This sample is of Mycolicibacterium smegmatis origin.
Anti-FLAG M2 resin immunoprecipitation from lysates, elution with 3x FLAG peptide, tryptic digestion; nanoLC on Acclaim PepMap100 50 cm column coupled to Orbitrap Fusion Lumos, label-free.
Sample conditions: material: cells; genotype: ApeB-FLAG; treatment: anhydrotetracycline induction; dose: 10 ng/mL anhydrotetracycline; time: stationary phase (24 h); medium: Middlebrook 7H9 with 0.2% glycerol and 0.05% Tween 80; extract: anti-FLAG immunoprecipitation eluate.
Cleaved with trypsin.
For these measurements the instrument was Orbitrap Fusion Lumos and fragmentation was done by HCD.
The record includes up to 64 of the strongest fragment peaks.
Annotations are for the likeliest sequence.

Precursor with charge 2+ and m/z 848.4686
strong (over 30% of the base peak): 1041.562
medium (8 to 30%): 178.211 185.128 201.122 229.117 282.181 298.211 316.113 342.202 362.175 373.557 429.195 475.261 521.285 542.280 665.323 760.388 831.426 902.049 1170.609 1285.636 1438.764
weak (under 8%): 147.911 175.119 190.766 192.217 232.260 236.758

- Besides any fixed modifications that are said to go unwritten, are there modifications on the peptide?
  No, none to report.

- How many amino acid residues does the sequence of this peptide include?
  Residues: 17.

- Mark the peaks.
  y1 +R = 175.119, y5 = 475.261, y8 +GLD = 760.388, y9 +A = 831.426, y11 +PL = 1041.562, y11 2+ = 521.285, y12 +E = 1170.609, y13 +D = 1285.636, b2 +AL = 185.128, b3 +I = 298.211, int(LD-CO) = 201.122, int(LD) = 229.117, int(PLA) = 282.181, int(ILD) = 342.202

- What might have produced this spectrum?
  ALILDEPLAGLDAASAR
ID confidence: very high

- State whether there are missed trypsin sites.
  Zero missed sites.

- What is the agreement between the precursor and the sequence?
  From the calculated m/z, 848.4674, an error of +1.4 ppm follows.